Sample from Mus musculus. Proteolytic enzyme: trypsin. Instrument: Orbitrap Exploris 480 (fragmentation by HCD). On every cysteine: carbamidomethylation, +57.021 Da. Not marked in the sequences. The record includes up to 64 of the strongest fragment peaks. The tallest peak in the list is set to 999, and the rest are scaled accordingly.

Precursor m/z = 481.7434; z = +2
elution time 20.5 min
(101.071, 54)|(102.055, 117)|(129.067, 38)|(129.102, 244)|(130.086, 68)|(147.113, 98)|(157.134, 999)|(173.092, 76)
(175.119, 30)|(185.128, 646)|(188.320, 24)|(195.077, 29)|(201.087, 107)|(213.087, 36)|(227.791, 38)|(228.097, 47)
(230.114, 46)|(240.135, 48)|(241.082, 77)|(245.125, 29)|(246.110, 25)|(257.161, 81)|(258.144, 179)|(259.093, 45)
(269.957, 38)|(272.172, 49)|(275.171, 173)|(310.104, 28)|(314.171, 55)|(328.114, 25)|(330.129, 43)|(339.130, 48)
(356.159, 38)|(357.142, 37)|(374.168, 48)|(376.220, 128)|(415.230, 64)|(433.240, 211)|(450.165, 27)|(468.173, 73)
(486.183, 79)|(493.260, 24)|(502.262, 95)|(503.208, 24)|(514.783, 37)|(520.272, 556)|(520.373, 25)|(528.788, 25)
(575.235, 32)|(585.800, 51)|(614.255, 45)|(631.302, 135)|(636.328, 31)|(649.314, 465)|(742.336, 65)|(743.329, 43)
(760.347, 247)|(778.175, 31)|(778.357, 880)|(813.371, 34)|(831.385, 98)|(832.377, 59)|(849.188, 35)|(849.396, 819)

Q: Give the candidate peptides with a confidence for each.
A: LAEESGTQK, probability 0.99

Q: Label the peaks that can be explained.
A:
- a2, 157.134
- y7, 778.357
- y8, 849.396
- b2, 185.128
- y5, 520.272
- y6, 649.314
- y7-H2O, 760.347
- y1-H2O, 129.102
- y4, 433.240
- y2-NH3, 258.144
- y2, 275.171
- y6-H2O, 631.302
- y3, 376.220
- immonium E, 102.055
- int AE, 201.087
- y1, 147.113
- y8-H2O, 831.385
- y5-H2O, 502.262
- y2-H2O, 257.161
- int EE-H2O, 241.082
- int AE-CO, 173.092
- y1-NH3, 130.086
- y4-H2O, 415.230
- b3, 314.171
- immonium Q, 101.071
- int SGTQ, 374.168
- int SGT-H2O, 228.097
- int TQ, 230.114
- int EE, 259.093
- int AEE, 330.129
- int SGT, 246.110

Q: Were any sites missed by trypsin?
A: No missed sites.

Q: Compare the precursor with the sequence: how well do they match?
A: By calculation the m/z is 481.7431, which means an error of +0.6 ppm.

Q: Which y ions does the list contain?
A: y1, y2, y3, y4, y5, y6, y7 and y8.